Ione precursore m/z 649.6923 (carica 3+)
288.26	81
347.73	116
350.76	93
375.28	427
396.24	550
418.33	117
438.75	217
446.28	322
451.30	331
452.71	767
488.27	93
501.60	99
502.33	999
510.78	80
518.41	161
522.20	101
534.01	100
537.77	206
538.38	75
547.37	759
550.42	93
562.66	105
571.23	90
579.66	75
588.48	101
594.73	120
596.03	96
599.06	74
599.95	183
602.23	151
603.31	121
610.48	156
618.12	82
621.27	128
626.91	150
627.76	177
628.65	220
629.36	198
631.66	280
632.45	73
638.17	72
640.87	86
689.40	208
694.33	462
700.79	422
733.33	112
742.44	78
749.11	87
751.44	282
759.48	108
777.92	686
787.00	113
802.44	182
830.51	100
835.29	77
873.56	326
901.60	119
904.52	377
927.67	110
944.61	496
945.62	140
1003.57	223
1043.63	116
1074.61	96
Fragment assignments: 288.26 y2 | 375.28 y3 | 396.24 b4 2+ | 446.28 y4 | 502.33 b6 2+ | 537.77 b7 2+ | 547.37 y5 | 627.76 y12 2+ | 629.36 y6-NH3 | 694.33 b3 | 700.79 b10 2+ | 751.44 b11 2+ | 759.48 y7 | 777.92 b12-H2O 2+ | 787.00 b12 2+ | 830.51 b13 2+ | 873.56 y8 | 904.52 b5 | 944.61 y9 | 945.62 y9 isotope | 1003.57 b6 | 1043.63 y10 | 1074.61 b7
Proposed peptide: (tmtpro)-DNC(cam)PLVANLVTASLR (99%)
Calculated monoisotopic mass: 1946.0580 Da | Explained intensity: 57% | From protein: DNA polymerase delta catalytic subunit (POLD1, P28340) | Protein positions: 835-849 | Species: Homo sapiens | Order not shown by the fragments: D1-C3, L9-V10, L14-R15

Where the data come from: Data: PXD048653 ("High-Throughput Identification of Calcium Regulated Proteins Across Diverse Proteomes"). Sample organism: Homo sapiens. HEK293T lysate mixed with EGTA, CaCl2, MgCl2 or both, heated 42-62 °C, soluble fraction collected; reduced, alkylated, SP3 cleanup, LysC/trypsin digestion, TMTpro labelling, fractionation; Orbitrap Eclipse LC-MS/MS. Sample conditions: strain: HEK293T; material: cell lysate, soluble fraction after heating; treatment: thermal gradient 42-62 °C (PISA); fraction: 2. The protein sample was treated with trypsin for digestion. Instrument = Orbitrap Eclipse; fragmentation = CID. Low-resolution MS/MS; allow 0.5 m/z on fragment masses.